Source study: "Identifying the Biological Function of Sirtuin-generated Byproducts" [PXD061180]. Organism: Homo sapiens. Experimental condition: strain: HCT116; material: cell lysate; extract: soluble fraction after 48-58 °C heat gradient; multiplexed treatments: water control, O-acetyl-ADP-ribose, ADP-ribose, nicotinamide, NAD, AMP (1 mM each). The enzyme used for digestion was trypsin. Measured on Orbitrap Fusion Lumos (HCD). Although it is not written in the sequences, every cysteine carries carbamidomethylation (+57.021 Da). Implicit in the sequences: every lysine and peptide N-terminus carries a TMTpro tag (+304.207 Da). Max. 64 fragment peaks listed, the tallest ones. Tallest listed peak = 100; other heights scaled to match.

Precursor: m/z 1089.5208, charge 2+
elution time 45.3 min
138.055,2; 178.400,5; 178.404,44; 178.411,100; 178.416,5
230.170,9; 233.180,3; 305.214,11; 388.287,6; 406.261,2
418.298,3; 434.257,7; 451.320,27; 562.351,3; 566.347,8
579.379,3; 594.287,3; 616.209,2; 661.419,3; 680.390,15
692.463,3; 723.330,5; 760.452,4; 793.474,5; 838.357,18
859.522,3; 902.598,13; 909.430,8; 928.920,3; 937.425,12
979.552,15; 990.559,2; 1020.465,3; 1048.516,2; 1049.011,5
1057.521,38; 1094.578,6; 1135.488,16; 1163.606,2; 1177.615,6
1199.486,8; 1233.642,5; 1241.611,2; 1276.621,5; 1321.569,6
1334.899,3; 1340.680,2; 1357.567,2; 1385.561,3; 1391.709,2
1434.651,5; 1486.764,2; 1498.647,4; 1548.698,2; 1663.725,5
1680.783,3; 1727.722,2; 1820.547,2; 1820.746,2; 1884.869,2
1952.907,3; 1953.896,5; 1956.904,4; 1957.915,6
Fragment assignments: [(451.320, "y1 +K"), (566.347, "y2 +D"), (680.390, "y3 +N"), (793.474, "y4 +I"), (979.552, "y5 +W"), (1094.578, "y6 +D"), (1241.611, "y7 +M(ox)"), (1340.680, "y8 +V"), (434.257, "b1 +E"), (594.287, "b2 +C"), (723.330, "b3 +E"), (838.357, "b4 +D"), (937.425, "b5 +V"), (1199.486, "b7 +M(ox)D"), (1385.561, "b8 +W"), (1498.647, "b9 +I"), (1727.722, "b11 +ND"), (1177.615, "y7-CH4SO"), (1391.709, "y9-CH4SO"), (1680.783, "y11-CH4SO"), (1020.465, "b6-CH4SO"), (1135.488, "b7-CH4SO"), (1321.569, "b8-CH4SO"), (1434.651, "b9-CH4SO"), (1548.698, "b10-CH4SO"), (1663.725, "b11-CH4SO"), (406.261, "a1"), (909.430, "a5"), (1357.567, "a8"), (1057.521, "parent-CH4SO++"), (305.214, "tag ion")]
Call: ECEDVM(ox)DWINDK
How sure: 0.99
Lower-ranked matches: nothing close
Mods: oxidation on M6; Molecular formula: C80[13C]14H146N18[15N]4O32S2; Calculated mass: 2177.0266 Da; Error: +0.2 ppm; Cleavages seen: 11 of 11; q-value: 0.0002; Protein: Spectrin alpha chain, non-erythrocytic 1 (SPTAN1, Q13813); Protein positions: 157-168; Taxon: Homo sapiens; Observed mass: 2177.027 Da; Order taken from the database: none